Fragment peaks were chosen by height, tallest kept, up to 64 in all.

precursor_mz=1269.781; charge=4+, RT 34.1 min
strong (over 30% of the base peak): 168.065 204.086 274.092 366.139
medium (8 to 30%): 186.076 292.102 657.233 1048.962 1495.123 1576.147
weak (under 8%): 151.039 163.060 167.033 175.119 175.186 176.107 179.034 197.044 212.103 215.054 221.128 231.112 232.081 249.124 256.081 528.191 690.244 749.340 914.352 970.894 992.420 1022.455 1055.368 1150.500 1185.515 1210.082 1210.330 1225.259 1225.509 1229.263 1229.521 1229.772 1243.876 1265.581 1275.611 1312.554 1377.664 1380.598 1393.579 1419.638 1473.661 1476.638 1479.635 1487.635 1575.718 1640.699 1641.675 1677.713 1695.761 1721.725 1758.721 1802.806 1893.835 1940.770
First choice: none found
Precursor neutral mass: 5075.095 Da

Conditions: Enzyme: trypsin. For these spectra the fragmentation method was HCD.